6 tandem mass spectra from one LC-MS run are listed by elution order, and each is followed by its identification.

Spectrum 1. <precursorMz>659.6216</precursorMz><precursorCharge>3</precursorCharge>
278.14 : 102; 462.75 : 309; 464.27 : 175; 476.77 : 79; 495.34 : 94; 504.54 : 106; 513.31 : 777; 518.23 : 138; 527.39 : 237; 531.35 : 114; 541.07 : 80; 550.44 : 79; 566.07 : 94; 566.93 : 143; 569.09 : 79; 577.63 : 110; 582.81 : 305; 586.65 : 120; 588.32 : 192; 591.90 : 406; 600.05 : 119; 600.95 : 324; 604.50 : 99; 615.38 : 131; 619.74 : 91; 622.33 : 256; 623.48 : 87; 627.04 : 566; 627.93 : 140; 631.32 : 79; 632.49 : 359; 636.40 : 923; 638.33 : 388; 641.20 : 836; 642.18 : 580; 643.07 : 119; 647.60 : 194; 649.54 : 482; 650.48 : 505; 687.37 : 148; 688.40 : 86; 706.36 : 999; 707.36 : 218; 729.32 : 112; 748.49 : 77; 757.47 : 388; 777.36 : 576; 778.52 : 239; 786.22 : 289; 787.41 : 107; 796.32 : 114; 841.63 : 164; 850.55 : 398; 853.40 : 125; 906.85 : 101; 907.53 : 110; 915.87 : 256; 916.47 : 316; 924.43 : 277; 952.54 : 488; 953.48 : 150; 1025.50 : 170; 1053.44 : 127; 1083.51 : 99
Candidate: TMRDEYGVTM[+15.9949]AGGQGEMK - 99%
Precursor error: -0.4 ppm
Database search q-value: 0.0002
Observed mass: 1975.843 Da
Annotated peaks:
| m/z | ion |
|---|---|
| 278.14 | y2+ |
| 462.75 | y9++ |
| 464.27 | y4+ |
| 476.77 | b8++ |
| 513.31 | y10++ |
| 527.39 | b9++ |
| 600.95 | b10++ |
| 615.38 | b5-H2O+ |
| 631.32 | y6-H2O+ |
| 636.40 | b11++ |
| 649.54 | y6+ |
| 706.36 | y7+ |
| 707.36 | y7+ isotope |
| 748.49 | b14-H2O++ |
| 757.47 | b14++ |
| 777.36 | y8+ |
| 778.52 | y8+ isotope |
| 796.32 | b6+ |
| 841.63 | b16-H2O++ |
| 850.55 | b16++ |
| 853.40 | b7+ |
| 915.87 | b17++ |
| 924.43 | y9+ |
| 952.54 | b8+ |
| 953.48 | b8+ isotope |
| 1025.50 | y10+ |
| 1053.44 | b9+ |

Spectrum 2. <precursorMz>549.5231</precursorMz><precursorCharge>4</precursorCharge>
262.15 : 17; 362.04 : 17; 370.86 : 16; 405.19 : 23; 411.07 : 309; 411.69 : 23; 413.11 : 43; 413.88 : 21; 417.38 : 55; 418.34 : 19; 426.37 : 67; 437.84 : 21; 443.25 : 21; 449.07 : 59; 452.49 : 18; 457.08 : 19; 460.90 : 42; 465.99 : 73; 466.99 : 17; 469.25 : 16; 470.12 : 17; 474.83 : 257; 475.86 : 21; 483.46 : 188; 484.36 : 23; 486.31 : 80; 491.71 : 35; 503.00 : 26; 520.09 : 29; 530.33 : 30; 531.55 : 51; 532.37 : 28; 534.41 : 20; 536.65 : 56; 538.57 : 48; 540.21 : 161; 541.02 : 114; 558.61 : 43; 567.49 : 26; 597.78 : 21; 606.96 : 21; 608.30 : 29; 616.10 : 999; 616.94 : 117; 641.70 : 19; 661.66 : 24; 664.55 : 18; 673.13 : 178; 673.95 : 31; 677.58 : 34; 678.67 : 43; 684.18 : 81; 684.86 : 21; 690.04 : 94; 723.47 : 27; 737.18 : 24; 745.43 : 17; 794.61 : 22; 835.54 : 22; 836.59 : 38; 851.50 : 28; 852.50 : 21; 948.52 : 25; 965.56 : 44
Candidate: GAQHITDQNPEDKFQPLEK - 90%
Precursor error: -1.0 ppm
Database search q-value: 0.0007
Observed mass: 2194.063 Da
Annotated peaks:
| m/z | ion |
|---|---|
| 411.07 | y10+++ |
| 483.46 | b9++ |
| 486.31 | y4+ |
| 567.49 | y9++ |
| 608.30 | b6+ |
| 616.10 | y10++ |
| 673.13 | y11++ |
| 690.04 | y17+++ |
| 723.47 | b7+ |
| 794.61 | y13++ |
| 851.50 | b8+ |
| 965.56 | b9+ |

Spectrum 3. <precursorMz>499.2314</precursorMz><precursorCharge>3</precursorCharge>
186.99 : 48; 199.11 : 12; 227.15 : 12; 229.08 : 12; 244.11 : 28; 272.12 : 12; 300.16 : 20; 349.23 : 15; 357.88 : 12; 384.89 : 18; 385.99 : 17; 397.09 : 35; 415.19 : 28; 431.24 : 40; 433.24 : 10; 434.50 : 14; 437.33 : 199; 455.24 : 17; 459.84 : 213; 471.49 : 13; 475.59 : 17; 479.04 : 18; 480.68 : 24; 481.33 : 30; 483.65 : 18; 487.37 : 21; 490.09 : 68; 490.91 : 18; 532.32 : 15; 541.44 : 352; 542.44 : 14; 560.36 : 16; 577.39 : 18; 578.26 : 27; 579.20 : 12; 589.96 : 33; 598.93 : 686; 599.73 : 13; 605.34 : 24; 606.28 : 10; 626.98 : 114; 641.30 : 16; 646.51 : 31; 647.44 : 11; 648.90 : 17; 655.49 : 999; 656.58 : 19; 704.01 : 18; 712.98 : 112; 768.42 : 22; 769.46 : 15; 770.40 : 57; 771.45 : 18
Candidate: ADIDYGFTEAHTR - 99%
Precursor error: -1.0 ppm
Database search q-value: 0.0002
Observed mass: 1494.672 Da
Annotated peaks:
| m/z | ion |
|---|---|
| 186.99 | b2+ |
| 300.16 | b3+ |
| 397.09 | b4-H2O+ |
| 415.19 | b4+ |
| 431.24 | y7++ |
| 437.33 | y11+++ |
| 459.84 | y8++ |
| 541.44 | y9++ |
| 578.26 | b5+ |
| 579.20 | b5+ isotope |
| 589.96 | y10-H2O++ |
| 598.93 | y10++ |
| 655.49 | y11++ |
| 712.98 | y12++ |

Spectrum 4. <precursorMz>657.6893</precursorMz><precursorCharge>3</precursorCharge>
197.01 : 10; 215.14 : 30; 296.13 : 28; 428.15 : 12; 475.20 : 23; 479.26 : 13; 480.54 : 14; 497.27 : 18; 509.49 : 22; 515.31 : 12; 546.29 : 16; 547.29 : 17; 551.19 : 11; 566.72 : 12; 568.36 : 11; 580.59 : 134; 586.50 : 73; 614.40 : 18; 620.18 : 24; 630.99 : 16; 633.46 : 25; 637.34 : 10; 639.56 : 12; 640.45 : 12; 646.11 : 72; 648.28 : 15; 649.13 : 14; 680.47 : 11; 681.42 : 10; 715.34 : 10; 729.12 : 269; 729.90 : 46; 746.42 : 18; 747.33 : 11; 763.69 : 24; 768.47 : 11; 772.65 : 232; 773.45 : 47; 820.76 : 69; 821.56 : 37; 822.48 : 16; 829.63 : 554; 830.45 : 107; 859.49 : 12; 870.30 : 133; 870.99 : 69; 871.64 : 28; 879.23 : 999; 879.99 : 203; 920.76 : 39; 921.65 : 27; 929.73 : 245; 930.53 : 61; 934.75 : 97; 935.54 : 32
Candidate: ITVNSPVQGDVWKEGLTK - 99%
Precursor error: -0.6 ppm
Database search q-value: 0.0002
Observed mass: 1970.046 Da
Annotated peaks:
| m/z | ion |
|---|---|
| 215.14 | b2+ |
| 296.13 | b3-H2O+ |
| 586.50 | y16+++ |
| 620.18 | y17+++ |
| 729.12 | y13++ |
| 772.65 | y14++ |
| 829.63 | y15++ |
| 870.30 | y16-H2O++ or y16-NH3++ |
| 879.23 | y16++ |
| 929.73 | y17++ |

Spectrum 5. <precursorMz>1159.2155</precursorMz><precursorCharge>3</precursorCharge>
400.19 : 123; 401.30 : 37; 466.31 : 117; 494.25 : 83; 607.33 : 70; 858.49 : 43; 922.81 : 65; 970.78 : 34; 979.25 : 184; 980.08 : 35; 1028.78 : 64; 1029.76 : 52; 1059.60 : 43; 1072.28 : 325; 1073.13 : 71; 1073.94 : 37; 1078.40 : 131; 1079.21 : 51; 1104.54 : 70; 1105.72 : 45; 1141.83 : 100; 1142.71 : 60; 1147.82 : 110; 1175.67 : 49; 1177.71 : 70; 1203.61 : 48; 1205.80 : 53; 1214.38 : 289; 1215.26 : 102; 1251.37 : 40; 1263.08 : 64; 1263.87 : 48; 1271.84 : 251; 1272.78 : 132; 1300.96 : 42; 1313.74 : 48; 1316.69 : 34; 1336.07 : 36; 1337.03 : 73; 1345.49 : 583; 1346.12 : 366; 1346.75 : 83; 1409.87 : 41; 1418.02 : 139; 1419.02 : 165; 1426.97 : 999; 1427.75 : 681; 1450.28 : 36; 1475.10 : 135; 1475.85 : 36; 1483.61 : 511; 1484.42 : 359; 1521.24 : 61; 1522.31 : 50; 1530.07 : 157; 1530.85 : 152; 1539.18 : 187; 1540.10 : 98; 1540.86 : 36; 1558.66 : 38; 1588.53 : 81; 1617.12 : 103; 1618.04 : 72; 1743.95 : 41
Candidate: QDGPILYFDNGLSVNTENWHAFVQSQDPAGR - 99%
Precursor error: +0.5 ppm
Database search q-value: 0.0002
Observed mass: 3474.625 Da
Annotated peaks:
| m/z | ion |
|---|---|
| 400.19 | y4+ |
| 401.30 | y4+ isotope |
| 494.25 | b5-NH3+ |
| 607.33 | b6-NH3+ |
| 858.49 | y8+ |
| 979.25 | y17++ |
| 1028.78 | y18++ |
| 1072.28 | y19++ |
| 1078.40 | y29+++ |
| 1104.54 | y10+ |
| 1105.72 | y10+ isotope |
| 1175.67 | y11+ |
| 1177.71 | b21-H2O++ |
| 1203.61 | b11-NH3+ |
| 1214.38 | y22++ |
| 1271.84 | y23++ |
| 1316.69 | b12-NH3+ |
| 1345.49 | y24++ |
| 1418.02 | y25-H2O++ or y25-NH3++ |
| 1426.97 | y25++ |
| 1483.61 | y26++ |
| 1530.07 | b27-H2O++ or b27-NH3++ |
| 1539.18 | b27++ |
| 1588.53 | y28++ |
| 1617.12 | y29++ |

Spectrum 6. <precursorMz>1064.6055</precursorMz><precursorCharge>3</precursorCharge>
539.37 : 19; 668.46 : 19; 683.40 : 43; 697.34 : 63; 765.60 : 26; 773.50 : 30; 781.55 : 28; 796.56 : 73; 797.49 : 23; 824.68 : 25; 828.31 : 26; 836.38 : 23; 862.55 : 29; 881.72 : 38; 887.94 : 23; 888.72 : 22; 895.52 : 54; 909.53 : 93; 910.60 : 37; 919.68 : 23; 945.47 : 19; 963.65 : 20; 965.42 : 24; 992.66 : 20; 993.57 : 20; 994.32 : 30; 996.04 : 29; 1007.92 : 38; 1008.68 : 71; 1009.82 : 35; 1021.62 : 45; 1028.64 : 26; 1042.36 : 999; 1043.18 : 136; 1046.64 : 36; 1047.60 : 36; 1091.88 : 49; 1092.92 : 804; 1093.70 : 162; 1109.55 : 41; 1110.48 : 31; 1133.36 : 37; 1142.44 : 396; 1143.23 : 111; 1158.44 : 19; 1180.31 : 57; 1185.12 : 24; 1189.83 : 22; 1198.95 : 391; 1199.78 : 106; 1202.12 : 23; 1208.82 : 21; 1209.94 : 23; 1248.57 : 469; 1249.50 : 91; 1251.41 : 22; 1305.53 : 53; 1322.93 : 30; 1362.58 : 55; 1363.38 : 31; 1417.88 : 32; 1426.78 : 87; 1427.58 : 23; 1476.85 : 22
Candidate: IAGVQDIVLVTPPDASGHVNPNILVIADLLK - 90%
Precursor error: -0.6 ppm
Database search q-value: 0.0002
Observed mass: 3190.795 Da
Annotated peaks:
| m/z | ion |
|---|---|
| 697.34 | b7+ |
| 796.56 | b8+ |
| 797.49 | b8+ isotope |
| 909.53 | b9+ |
| 910.60 | b9+ isotope |
| 1008.68 | b10+ |
| 1009.82 | b10+ isotope |
| 1042.36 | y20++ |
| 1092.92 | y21++ |
| 1109.55 | b11+ |
| 1110.48 | b11+ isotope |
| 1142.44 | y22++ |
| 1198.95 | y23++ |
| 1208.82 | y11+ |
| 1248.57 | y24++ |
| 1322.93 | y12+ |
| 1426.78 | y27++ |

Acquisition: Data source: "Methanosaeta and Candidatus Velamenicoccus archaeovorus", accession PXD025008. Experimental condition: run type: fraction series; organism: Methanosaeta and Candidatus Velamenicoccus archaeovorus (enrichment culture); material: cells; medium: methanogenic medium with limonene as carbon source; extract: 10 000 S pellet (10kS cells); fraction: gel slice 02. Protein digestion was performed with trypsin. Instrument: LTQ Orbitrap Velos, CID. Fragment m/z values are accurate only to about 0.5.